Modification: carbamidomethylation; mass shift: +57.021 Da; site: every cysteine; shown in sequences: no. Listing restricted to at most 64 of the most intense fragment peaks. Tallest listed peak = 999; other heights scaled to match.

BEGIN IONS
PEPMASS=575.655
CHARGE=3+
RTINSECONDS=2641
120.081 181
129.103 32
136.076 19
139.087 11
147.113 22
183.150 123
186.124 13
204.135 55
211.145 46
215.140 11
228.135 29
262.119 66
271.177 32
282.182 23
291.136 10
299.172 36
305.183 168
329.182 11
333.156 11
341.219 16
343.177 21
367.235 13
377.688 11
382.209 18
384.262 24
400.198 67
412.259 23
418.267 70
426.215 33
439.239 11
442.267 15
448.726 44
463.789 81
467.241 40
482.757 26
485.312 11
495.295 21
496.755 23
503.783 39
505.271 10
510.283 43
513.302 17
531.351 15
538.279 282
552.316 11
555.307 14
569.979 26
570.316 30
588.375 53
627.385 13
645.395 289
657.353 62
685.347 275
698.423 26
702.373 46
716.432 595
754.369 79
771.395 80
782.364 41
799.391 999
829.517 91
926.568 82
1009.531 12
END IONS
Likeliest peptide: RFYAFNPLAGGLLTGK [99%]
Modifications: none | Formula: C82H125N21O20 | Bonds covered: 13 of 15 | From protein: Aldo-keto reductase family 7 member A3 (AKR7A3, O95154) | Position in protein: 193-208 | Species: Homo sapiens | Observed mass: 1723.943 Da | Order taken from the database: R1-Y3
Ion assignments: 120.081 -> Imm-F | 129.103 -> y1-H2O+ | 136.076 -> Imm-Y | 147.113 -> y1+ | 183.150 -> internal-PL-CO | 186.124 -> y2-H2O+ | 204.135 -> y2+ | 211.145 -> internal-PL | 215.140 -> internal-LT | 228.135 -> internal-GGL | 262.119 -> internal-FN | 282.182 -> internal-PLA | 299.172 -> internal-LAGG | 305.183 -> y3+ | 333.156 -> internal-AFN | 341.219 -> internal-GGLL | 343.177 -> b5++ | 400.198 -> b6++ | 418.267 -> y4+ | 448.726 -> b7++ | 463.789 -> y10++ | 467.241 -> b3+ | 496.755 -> b8-NH3++ | 505.271 -> b8++ | 510.283 -> a4+ | 531.351 -> y5+ | 538.279 -> b4+ | 569.979 -> p-NH3+++ | 570.316 -> p-NH3+++ isotope | 588.375 -> y6+ | 627.385 -> y7-H2O+ | 645.395 -> y7+ | 657.353 -> a5+ | 685.347 -> b5+ | 698.423 -> y8-H2O+ | 702.373 -> b13-NH3++ | 716.432 -> y8+ | 771.395 -> a6+ | 782.364 -> b6-NH3+ | 799.391 -> b6+ | 829.517 -> y9+ | 926.568 -> y10+ | 1009.531 -> b8+

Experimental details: Organism(s): Homo sapiens. Acquired with HCD fragmentation.